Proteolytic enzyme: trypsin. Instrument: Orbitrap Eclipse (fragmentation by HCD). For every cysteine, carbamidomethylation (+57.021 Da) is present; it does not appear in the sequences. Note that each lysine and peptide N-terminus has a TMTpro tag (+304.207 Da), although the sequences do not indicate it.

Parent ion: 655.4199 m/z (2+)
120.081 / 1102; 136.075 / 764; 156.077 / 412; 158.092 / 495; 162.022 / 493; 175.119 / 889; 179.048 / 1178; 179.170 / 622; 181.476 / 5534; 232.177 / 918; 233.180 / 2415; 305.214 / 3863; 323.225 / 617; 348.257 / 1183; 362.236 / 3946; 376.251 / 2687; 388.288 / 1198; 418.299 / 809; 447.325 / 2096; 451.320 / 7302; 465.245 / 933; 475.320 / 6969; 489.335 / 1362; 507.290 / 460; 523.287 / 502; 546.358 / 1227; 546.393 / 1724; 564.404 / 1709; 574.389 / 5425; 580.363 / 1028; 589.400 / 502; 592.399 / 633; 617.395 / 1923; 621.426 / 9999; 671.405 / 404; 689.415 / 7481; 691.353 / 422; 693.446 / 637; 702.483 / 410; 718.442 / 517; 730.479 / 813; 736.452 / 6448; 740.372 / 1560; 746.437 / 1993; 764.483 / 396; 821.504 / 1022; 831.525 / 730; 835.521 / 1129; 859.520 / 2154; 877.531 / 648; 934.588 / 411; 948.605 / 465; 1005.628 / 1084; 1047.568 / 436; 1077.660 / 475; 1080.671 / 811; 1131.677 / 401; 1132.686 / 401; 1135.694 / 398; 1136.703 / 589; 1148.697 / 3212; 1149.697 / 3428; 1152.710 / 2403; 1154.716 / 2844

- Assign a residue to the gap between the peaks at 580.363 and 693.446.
  The step is 113.083; leucine or isoleucine (L/I) has residue mass 113.084 and matches it.

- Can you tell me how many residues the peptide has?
  It contains 7 residues.

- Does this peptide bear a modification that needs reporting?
  No, none to report.

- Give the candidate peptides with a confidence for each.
  ALGALEK, probability 98%

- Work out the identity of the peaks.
  y_1 at 451.320, y_2 at 580.363, y_3 at 693.446, y_4 at 764.483, y_5 at 821.504, y_6 at 934.588, b_1 at 376.251, b_2 at 489.335, b_3 at 546.358, b_4 at 617.395, b_5 at 730.479, b_6 at 859.520, a_1 at 348.257, a_4 at 589.400, a_5 at 702.483, a_6 at 831.525, whole tag at 305.214

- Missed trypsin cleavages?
  It has none.

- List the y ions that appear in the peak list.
  y1, y2, y3, y4, y5 and y6.

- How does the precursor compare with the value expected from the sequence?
  The error is -0.8 ppm relative to the theoretical m/z of 655.4204.